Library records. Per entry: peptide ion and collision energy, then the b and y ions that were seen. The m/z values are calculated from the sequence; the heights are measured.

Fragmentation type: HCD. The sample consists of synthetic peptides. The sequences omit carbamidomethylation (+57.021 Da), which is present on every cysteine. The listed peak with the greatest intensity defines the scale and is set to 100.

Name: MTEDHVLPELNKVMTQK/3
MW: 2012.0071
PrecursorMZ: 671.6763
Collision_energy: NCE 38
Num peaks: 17
147.113 66 y1
233.095 18 b2
275.171 19 y2
376.219 53 y3
507.260 60 y4
606.328 60 y5
614.224 82 b5
713.292 100 b6
734.423 31 y6
753.885 6 b13^2
768.932 5 y13^2
826.376 90 b7
848.466 28 y7
961.550 13 y8
1052.472 29 b9
1090.593 5 y9
1187.645 31 y10

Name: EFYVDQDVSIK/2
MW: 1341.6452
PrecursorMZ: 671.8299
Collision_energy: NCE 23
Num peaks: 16
147.113 10 y1
260.197 4 y2
277.118 35 b2
347.229 25 y3
440.182 22 b3
446.297 6 y4
452.243 6 y8^2
533.774 31 y9^2
539.250 5 b4
561.324 12 y5
607.309 4 y10^2
689.383 17 y6
804.410 100 y7
903.478 46 y8
996.431 2 b8
1066.542 35 y9

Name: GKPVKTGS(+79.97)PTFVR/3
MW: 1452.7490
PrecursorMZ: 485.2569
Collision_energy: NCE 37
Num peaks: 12
175.119 50 y1
186.124 53 b2
274.187 12 y2
310.182 9 y5^2
421.256 21 y3
522.303 19 y4
536.763 13 y9^2
619.356 100 y5
634.824 7 y11^2
843.376 7 y7
944.424 15 y8
1072.519 8 y9

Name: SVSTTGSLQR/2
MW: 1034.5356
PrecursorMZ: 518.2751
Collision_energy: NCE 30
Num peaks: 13
175.119 4 y1
187.108 42 b2
274.140 7 b3
303.178 3 y2
331.185 4 y6^2
381.709 1 y7^2
416.262 1 y3
425.225 2 y8^2
503.294 6 y4
560.315 32 y5
661.363 32 y6
762.410 19 y7
849.442 100 y8

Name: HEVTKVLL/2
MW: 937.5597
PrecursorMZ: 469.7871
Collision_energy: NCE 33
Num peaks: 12
132.102 100 y1
245.186 41 y2
267.109 63 b2
347.698 31 b6^2
366.177 38 b3
404.240 39 b7^2
467.225 22 b4
573.397 5 y5
595.320 49 b5
672.465 6 y6
694.388 30 b6
801.508 6 y7